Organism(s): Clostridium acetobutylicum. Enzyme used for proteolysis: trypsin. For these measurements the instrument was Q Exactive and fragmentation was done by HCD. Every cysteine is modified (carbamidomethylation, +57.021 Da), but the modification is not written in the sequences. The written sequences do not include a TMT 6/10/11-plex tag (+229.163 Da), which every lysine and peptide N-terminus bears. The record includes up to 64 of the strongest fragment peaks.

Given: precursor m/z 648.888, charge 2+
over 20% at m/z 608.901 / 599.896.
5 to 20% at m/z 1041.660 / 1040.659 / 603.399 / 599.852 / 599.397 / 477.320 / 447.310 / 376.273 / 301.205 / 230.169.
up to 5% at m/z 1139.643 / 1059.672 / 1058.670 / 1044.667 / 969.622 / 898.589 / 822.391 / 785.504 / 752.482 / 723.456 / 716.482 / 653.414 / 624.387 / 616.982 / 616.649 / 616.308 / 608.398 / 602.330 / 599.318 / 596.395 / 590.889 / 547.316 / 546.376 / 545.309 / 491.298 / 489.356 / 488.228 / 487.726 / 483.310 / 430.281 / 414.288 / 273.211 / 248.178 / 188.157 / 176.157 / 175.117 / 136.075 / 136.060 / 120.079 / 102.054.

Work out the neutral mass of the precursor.
Mass (neutral) 1295.761 Da, computed as (m/z − 1.00728) × 2.

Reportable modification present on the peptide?
Yes. Reportable: phosphorylation on S3.

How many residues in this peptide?
8 residues in total.

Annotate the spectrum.
- y1 +K, 376.273
- y2 +A, 447.310
- y3 +V, 546.376
- y4 +G, 603.399
- y5 +L, 716.482
- b1 +A, 301.205
- b2 +I, 414.288
- y2-NH3, 430.281
- y6-H3PO4, 785.504
- y7-H3PO4, 898.589
- b3-H3PO4, 483.310
- b4-H3PO4, 596.395
- b5-H3PO4, 653.414
- b6-H3PO4, 752.482
- a1, 273.211
- p-H3PO4(2+), 599.896
- intact tag, 230.169

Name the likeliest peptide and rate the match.
AIS(ph)LGVAK (almost certain)

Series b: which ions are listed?
b1 and b2.

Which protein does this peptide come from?
Fructose-bisphosphate aldolase (CA_C0827, Q97KT9), residues 220 to 227.